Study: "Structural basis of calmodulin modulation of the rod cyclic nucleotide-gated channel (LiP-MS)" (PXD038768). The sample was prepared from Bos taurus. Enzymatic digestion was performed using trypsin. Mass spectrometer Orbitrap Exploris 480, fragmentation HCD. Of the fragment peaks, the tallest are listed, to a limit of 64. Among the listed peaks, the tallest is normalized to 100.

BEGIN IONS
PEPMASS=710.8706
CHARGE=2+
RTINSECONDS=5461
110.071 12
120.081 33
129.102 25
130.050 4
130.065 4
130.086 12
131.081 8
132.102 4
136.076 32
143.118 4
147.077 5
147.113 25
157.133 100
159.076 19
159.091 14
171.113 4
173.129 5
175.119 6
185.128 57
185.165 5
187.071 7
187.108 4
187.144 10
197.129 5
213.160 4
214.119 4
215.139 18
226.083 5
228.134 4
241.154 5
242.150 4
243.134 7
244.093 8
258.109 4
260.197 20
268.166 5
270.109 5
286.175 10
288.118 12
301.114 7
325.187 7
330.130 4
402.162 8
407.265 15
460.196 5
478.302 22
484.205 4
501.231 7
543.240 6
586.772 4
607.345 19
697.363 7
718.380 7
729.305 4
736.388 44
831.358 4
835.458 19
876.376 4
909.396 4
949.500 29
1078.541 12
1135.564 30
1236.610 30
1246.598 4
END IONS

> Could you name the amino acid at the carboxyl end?
K, lysine.

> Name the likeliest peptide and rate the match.
ALTGENVEEAFLK
Est. probability: 99%

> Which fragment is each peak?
[(147.113, "y(1)"), (260.197, "y(2)"), (407.265, "y(3)"), (478.302, "y(4)"), (607.345, "y(5)"), (736.388, "y(6)"), (835.458, "y(7)"), (949.500, "y(8)"), (1078.541, "y(9)"), (1135.564, "y(10)"), (1236.610, "y(11)"), (185.128, "b(2)"), (286.175, "b(3)"), (129.102, "y(1)-H2O"), (130.086, "y(1)-NH3"), (718.380, "y(6)-H2O"), (268.166, "b(3)-H2O"), (325.187, "b(4)-H2O"), (157.133, "a(2)"), (131.081, "TG-CO internal"), (159.076, "TG internal"), (187.071, "GE internal"), (187.144, "LT-CO internal"), (197.129, "LT-H2O internal"), (214.119, "NV internal"), (215.139, "LT internal"), (226.083, "EN-H2O internal"), (244.093, "EN internal"), (270.109, "TGE-H2O internal"), (288.118, "TGE internal"), (301.114, "GEN internal"), (330.130, "EEA internal"), (402.162, "TGEN internal"), (120.081, "imm F")]

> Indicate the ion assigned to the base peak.
At m/z 157.133 the ion is a(2), which denotes the first 2 residues (AL), charge 1+, minus CO.

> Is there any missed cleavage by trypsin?
It has none.

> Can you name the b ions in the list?
b2 and b3.

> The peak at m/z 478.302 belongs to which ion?
The identity of the m/z 478.302 peak is y(4): the last 4 residues (AFLK), charge 1+.